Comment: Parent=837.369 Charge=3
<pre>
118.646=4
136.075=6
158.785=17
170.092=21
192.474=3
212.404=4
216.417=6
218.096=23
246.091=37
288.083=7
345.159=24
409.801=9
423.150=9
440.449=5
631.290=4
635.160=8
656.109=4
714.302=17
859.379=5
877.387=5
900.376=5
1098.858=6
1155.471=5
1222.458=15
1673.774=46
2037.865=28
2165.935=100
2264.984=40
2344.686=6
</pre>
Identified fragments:
m/z 2037.865: y17
m/z 2165.935: y19 +GA
m/z 2264.984: y20 +V
m/z 246.091: b2 +NM
m/z 345.159: b3 +V
m/z 218.096: a2
Best candidate: NMVGAGEVDEDLEVETKEEC(cam)EK
Estimated probability: 60%
Other candidates: none found

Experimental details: Species of origin: Homo sapiens. The sample: strain: HCT116; material: cells; treatment: DSP crosslinking; extract: immunoprecipitation, on-bead tryptic digest. Protein digestion was performed with trypsin. For these measurements the instrument was Q Exactive Plus. Peaks come from MaxQuant's processed lists, in which most multiply charged fragments are given as 1+.